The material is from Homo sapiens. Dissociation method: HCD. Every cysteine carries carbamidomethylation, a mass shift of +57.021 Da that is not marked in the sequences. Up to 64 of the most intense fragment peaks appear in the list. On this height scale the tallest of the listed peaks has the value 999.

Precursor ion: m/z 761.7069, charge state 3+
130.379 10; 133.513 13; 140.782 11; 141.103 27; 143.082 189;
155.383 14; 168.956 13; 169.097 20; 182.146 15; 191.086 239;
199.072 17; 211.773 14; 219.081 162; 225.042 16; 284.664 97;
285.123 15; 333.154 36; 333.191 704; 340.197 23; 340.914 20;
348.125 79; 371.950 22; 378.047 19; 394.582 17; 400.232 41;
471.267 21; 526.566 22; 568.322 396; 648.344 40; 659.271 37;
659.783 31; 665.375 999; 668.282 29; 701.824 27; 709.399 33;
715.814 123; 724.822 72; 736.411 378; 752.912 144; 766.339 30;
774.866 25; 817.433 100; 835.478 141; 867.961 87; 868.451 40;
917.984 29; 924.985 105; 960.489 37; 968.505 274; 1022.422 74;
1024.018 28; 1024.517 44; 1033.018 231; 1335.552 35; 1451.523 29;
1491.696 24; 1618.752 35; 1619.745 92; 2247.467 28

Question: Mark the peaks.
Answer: 400.232: y4; 471.267: y5 +A; 568.322: y6 +P; 284.664: y6 2+; 665.375: y7 +P; 333.191: y7 2+; 736.411: y8 +A; 835.478: y9 +V; 709.399: y14 2+; 752.912: y15 2+ +S; 817.433: y16 2+ +E; 867.961: y17 2+ +T; 924.985: y18 2+ +N; 968.505: y19 2+ +S; 1033.018: y20 2+ +E; 219.081: b2 +SM; 348.125: b3 +E; 1022.422: b9; 1335.552: b12 +PES; 668.282: b12 2+; 724.822: b13 2+ +L; 1618.752: b15 +VA; 648.344: y7-NH3; 1024.018: y20-H2O 2+; 1024.517: y20-NH3 2+; 659.271: b12-H2O 2+; 715.814: b13-H2O 2+; 191.086: a2; 141.103: AP-CO internal; 169.097: AP internal

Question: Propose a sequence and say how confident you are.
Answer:
1. SMESNTESRPESLVAPPAPAGR (prob. 99%)

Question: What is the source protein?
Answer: Photoreceptor-specific nuclear receptor (NR2E3, Q9Y5X4), residues 134 to 155.

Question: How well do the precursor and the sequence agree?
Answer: From the calculated m/z, 761.7060, an error of +1.2 ppm follows.

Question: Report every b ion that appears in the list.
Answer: b2, b3, b9, b12, b13 and b15.

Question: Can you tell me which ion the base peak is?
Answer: m/z 665.375 is assigned as y7, that is, the last 7 residues (PPAPAGR), charge 1+.